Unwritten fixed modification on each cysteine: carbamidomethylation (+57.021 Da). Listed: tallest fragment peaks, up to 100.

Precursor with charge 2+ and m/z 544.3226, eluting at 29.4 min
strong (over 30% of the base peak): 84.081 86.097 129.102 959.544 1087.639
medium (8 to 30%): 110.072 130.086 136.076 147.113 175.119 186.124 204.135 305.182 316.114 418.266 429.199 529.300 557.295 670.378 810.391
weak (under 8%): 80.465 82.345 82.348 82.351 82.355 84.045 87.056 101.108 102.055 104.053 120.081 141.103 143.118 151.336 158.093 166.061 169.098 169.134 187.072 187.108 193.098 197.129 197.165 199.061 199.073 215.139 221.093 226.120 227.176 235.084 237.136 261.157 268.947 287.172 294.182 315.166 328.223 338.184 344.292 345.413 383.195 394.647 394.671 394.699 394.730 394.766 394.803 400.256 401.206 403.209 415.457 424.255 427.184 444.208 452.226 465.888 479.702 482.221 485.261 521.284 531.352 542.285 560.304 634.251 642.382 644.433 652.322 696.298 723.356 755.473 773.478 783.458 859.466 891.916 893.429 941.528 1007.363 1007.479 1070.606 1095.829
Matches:
1. KGEEIILTGK - 99%
Formula: C48H86N12O16
Precursor error: +2.0 ppm
Bonds covered: 9 of 9
Order not fixed by the main ion series: none
Fragment matches: 84.045 = immonium E-H2O; 84.081 = immonium K-NH3; 86.097 = immonium L/I; 101.108 = a1; 102.055 = immonium E; 129.102 = y1-H2O; 130.086 = y1-NH3; 147.113 = y1; 169.098 = b2-NH3; 186.124 = b2; 187.108 = y2-NH3; 204.135 = y2; 287.172 = a3; 305.182 = y3; 315.166 = b3; 316.114 = int. GEE; 328.223 = int. ILT; 400.256 = y4-H2O; 418.266 = y4; 427.184 = b4-NH3; 429.199 = int. GEEI; 444.208 = b4; 485.261 = int. EEII; 529.300 = a5; 531.352 = y5; 557.295 = b5; 642.382 = a6; 644.433 = y6; 670.378 = b6; 755.473 = y7-H2O; 773.478 = y7; 783.458 = b7; 941.528 = b9; 959.544 = y9; 1087.639 = p

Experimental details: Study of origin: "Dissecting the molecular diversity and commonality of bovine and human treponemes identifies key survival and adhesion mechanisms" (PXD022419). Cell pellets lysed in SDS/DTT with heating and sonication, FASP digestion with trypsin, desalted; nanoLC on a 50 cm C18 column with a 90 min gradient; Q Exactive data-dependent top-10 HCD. Experimental condition: organism: Treponema phagedenis; material: cell pellet. Enzymatic digestion was performed using trypsin. For these measurements the instrument was Q Exactive.